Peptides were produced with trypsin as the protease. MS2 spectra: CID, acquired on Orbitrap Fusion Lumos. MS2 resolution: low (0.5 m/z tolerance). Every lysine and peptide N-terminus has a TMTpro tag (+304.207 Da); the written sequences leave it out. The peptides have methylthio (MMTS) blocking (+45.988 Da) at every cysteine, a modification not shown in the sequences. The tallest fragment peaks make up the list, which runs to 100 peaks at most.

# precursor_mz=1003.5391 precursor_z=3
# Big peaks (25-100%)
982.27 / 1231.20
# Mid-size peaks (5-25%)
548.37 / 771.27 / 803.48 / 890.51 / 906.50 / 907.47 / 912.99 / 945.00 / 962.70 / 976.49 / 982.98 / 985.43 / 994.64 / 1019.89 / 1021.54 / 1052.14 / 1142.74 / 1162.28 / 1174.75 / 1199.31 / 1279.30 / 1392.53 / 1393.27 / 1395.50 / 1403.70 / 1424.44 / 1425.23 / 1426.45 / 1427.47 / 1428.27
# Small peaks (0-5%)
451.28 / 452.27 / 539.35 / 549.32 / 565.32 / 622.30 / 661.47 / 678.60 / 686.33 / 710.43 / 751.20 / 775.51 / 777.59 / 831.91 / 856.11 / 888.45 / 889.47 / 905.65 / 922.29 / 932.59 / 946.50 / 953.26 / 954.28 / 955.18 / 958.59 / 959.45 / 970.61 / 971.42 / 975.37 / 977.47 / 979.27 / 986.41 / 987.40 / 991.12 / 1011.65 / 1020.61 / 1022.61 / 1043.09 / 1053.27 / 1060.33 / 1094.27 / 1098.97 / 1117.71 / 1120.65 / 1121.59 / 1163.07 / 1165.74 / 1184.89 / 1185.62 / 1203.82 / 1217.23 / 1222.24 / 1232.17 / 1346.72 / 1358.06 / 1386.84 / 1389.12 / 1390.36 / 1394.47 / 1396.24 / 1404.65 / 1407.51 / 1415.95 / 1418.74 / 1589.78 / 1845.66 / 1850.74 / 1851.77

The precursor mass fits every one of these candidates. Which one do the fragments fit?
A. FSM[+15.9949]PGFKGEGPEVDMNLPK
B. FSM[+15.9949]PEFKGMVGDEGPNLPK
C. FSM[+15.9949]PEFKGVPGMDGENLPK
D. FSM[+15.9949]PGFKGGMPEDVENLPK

Answer: A

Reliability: confident
Fragment matches: 451.28 y1, 539.35 b2, 548.37 y2, 549.32 y2 13C, 661.47 y3, 686.33 b3, 775.51 y4, 803.48 b9^2+, 831.91 b10^2+, 889.47 y5-NH3, 906.50 y5, 907.47 y5 13C, 945.00 b12^2+, 985.43 b13-H2O^2+, 994.64 b13^2+, 1011.65 y13^2+, 1021.54 y6, 1022.61 y6 13C, 1052.14 b14^2+, 1117.71 b15^2+, 1120.65 y7, 1121.59 y7 13C, 1162.28 y16^2+, 1174.75 b16^2+, 1231.20 b17^2+, 1279.30 y18^2+, 1346.72 y9, 1403.70 y10, 1404.65 y10 13C, 1589.78 y12